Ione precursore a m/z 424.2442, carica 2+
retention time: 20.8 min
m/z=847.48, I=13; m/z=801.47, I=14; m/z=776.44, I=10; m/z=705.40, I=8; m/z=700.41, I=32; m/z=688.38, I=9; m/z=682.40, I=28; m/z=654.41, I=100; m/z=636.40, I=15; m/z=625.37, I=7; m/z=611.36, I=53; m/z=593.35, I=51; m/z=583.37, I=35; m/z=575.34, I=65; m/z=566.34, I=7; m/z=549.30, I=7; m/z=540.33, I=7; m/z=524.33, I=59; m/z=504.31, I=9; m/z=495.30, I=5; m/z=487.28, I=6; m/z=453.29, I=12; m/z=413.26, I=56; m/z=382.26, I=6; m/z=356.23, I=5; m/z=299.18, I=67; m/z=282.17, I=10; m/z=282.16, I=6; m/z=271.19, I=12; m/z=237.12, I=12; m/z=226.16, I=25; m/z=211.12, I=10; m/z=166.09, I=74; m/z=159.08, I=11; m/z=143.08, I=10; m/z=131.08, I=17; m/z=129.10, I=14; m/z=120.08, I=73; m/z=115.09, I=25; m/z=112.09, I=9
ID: AARPKSAF
Reliability: 99%
Modifications: none
Theoretical neutral mass: 846.4712 Da
Bond coverage: 6 of 7
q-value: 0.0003
Protein match: Melanoma-associated antigen D1 (MAGED1, Q9Y5V3)
Protein's organism: Homo sapiens
Precursor neutral mass: 846.474 Da
Ion assignments: 166.09 is y1, 237.12 is y2, 549.30 is y5, 705.40 is y6, 776.44 is y7, 143.08 is b2, 299.18 is b3, 524.33 is b5, 611.36 is b6, 682.40 is b7, 688.38 is y6-17, 282.16 is b3-17, 593.35 is b6-18, 115.09 is a2, 271.19 is a3, 583.37 is a6, 654.41 is a7, 847.48 is p, 131.08 is int SA-28, 159.08 is int SA, 226.16 is int PK, 382.26 is int RPK, 453.29 is int ARPK, 112.09 is immonium R-17, 120.08 is immonium F

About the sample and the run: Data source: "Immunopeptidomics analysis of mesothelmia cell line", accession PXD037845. The sample derives from Homo sapiens. Protease digestion: not performed. Spectrometer: Orbitrap Fusion.